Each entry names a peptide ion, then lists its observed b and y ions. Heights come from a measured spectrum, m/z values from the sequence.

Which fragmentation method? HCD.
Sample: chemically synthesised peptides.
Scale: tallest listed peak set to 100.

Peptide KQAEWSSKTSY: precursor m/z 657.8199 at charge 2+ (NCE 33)
182.08 -> 74 y1+
257.16 -> 48 b2+
269.11 -> 100 y2+
328.20 -> 26 b3+
370.16 -> 22 y3+
457.24 -> 41 b4+
473.24 -> 7 b8++
494.22 -> 7 y8++
498.26 -> 44 y4+
523.77 -> 63 b9++
567.28 -> 63 b10++
585.29 -> 56 y5+
643.32 -> 44 b5+
672.32 -> 74 y6+
730.35 -> 33 b6+
817.38 -> 59 b7+
858.40 -> 67 y7+
945.48 -> 78 b8+
987.44 -> 33 y8+
1046.53 -> 11 b9+
1058.48 -> 81 y9+
1186.54 -> 26 y10+

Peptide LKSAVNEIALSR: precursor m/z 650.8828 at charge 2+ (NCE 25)
175.12 -> 3 y1+
242.19 -> 36 b2+
262.15 -> 5 y2+
329.22 -> 7 b3+
375.24 -> 4 y3+
400.26 -> 3 b4+
446.27 -> 8 y4+
499.32 -> 9 b5+
559.36 -> 6 y5+
594.34 -> 29 y11++
613.37 -> 2 b6+
688.40 -> 7 y6+
742.41 -> 1 b7+
802.44 -> 30 y7+
855.49 -> 4 b8+
901.51 -> 17 y8+
926.53 -> 1 b9+
972.55 -> 17 y9+
1039.61 -> 3 b10+
1059.58 -> 100 y10+

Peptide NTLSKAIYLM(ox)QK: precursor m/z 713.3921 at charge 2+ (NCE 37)
147.11 -> 21 y1+
216.10 -> 100 b2+
275.17 -> 20 y2+
329.18 -> 23 b3+
416.21 -> 16 b4+
422.21 -> 39 y3+
505.79 -> 5 y8++
535.29 -> 25 y4+
544.31 -> 9 b5+
549.30 -> 3 y9++
605.85 -> 2 y10++
615.35 -> 28 b6+
698.35 -> 36 y5+
728.43 -> 14 b7+
811.44 -> 22 y6+
882.48 -> 38 y7+
891.49 -> 11 b8+
1004.58 -> 5 b9+
1010.57 -> 12 y8+
1097.60 -> 21 y9+
1210.69 -> 5 y10+

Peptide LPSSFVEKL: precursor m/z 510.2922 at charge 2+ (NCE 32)
132.10 -> 7 y1+
211.14 -> 12 b2+
260.20 -> 19 y2+
298.18 -> 3 b3+
385.21 -> 2 b4+
389.24 -> 11 y3+
444.74 -> 8 b8++
453.75 -> 100 y8++
488.31 -> 9 y4+
532.28 -> 2 b5+
631.34 -> 3 b6+
635.38 -> 8 y5+
722.41 -> 17 y6+
760.39 -> 4 b7+
809.44 -> 47 y7+
888.48 -> 4 b8+
906.49 -> 35 y8+

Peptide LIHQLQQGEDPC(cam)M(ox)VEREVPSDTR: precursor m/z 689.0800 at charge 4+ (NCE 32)
175.12 -> 4 y1+
227.18 -> 2 b2+
276.17 -> 89 y2+
288.14 -> 9 y5++
303.19 -> 3 b5++
364.23 -> 13 b3+
367.22 -> 10 b6++
391.19 -> 1 y3+
431.25 -> 4 b7++
459.76 -> 4 b8++
478.23 -> 3 y4+
480.25 -> 2 y8++
492.29 -> 23 b4+
524.28 -> 2 b9++
531.24 -> 25 y13+++
544.77 -> 2 y9++
575.28 -> 42 y5+
581.80 -> 1 b10++
594.30 -> 4 y10++
605.38 -> 28 b5+
667.82 -> 5 y11++
674.35 -> 4 y6+
733.44 -> 28 b6+
747.84 -> 10 y12++
796.36 -> 100 y13++
797.36 -> 49 y20+++
803.39 -> 2 y7+
853.88 -> 25 y14++
861.49 -> 8 b7+
946.91 -> 25 y16++
959.49 -> 1 y8+
1010.94 -> 6 y17++
1040.48 -> 2 b17++
1047.56 -> 3 b9+
1162.59 -> 8 b10+

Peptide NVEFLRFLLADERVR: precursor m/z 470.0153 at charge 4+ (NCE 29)
175.12 -> 1 y1+
214.12 -> 5 b2+
215.65 -> 2 y3++
280.17 -> 52 y4++
373.20 -> 3 y6++
425.58 -> 3 y10+++
429.74 -> 9 y7++
463.28 -> 6 y11+++
486.29 -> 2 y8++
512.30 -> 29 y12+++
555.31 -> 100 y13+++
559.82 -> 3 y9++
588.34 -> 12 y14+++

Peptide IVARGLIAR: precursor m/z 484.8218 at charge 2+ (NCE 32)
175.12 -> 100 y1+
213.16 -> 36 b2+
246.16 -> 7 y2+
284.20 -> 4 b3+
305.71 -> 3 b6++
343.23 -> 4 y6++
359.24 -> 5 y3+
378.75 -> 12 y7++
428.28 -> 12 y8++
440.30 -> 14 b4+
472.32 -> 4 y4+
497.32 -> 3 b5+
529.35 -> 52 y5+
610.40 -> 27 b6+
723.49 -> 38 b7+
756.48 -> 3 y7+
794.52 -> 52 b8+

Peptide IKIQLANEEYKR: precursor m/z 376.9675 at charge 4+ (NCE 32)
175.12 -> 81 y1+
233.64 -> 20 y3++
242.19 -> 26 b2+
298.16 -> 4 y4++
303.21 -> 42 y2+
355.27 -> 9 b3+
362.68 -> 17 y5++
419.71 -> 49 y6++
455.22 -> 56 y7++
464.59 -> 19 y11+++
466.28 -> 100 y3+
483.33 -> 27 b4+
511.77 -> 16 y8++
575.80 -> 8 y9++
595.32 -> 91 y4+
596.41 -> 2 b5+
632.34 -> 6 y10++
724.36 -> 64 y5+
838.41 -> 42 y6+
909.44 -> 39 y7+
1022.53 -> 14 y8+
1150.59 -> 1 y9+